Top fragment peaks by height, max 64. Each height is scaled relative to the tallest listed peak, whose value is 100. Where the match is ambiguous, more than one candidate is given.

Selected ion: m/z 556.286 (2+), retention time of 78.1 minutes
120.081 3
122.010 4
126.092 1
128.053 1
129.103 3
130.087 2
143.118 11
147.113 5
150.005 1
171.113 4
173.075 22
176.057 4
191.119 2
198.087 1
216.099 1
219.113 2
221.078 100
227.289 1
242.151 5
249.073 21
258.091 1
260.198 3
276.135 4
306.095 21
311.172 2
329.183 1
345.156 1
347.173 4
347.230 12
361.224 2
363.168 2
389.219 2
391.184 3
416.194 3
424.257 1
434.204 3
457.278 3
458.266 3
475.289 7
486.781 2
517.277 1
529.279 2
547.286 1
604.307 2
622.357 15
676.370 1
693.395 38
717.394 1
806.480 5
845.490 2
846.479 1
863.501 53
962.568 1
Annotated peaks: 147.113 is y1 +K, 260.198 is y2 +L, 347.230 is y3 +S, 475.289 is y4 +Q, 622.357 is y5 +F, 693.395 is y6 +A, 806.480 is y7 +I, 863.501 is y8 +G, 962.568 is y9 +V, 249.073 is b2 +C[Methylthio]V, 306.095 is b3 +G, 129.103 is y1-H2O, 130.087 is y1-NH3, 457.278 is y4-H2O, 458.266 is y4-NH3, 676.370 is y6-NH3, 845.490 is y8-H2O, 846.479 is y8-NH3, 122.010 is a1, 221.078 is a2, 547.286 is parent-H2O++, 143.118 is GI-CO internal, 171.113 is GI internal, 191.119 is AF-CO internal, 198.087 is QS-H2O internal, 216.099 is QS internal, 219.113 is AF internal, 242.151 is GIA internal, 276.135 is FQ internal, 311.172 is QSL-H2O internal, 329.183 is QSL internal, 345.156 is FQS-H2O internal, 347.173 is AFQ internal, 363.168 is FQS internal, 389.219 is GIAF internal, 434.204 is AFQS internal, 120.081 is imm. F
Matches:
#1 C[Methylthio]VGIAFQSLK [almost certain, 99%]
Chemical formula: C49H82N12O13S2
Monoisotopic mass: 1110.5566 Da
Explained intensity: 87%
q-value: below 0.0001
Neutral mass: 1110.557 Da

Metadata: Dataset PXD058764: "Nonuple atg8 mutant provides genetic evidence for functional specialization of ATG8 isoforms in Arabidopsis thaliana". Origin (species): Arabidopsis thaliana. Experimental condition: strain: Col-0; material: seedlings, 7-day-old; extract: streptavidin pull-down of biotinylated proteins, on-bead trypsin digest. Protein cleavage by trypsin. MS instrument: Orbitrap Exploris 480 | fragmentation: HCD.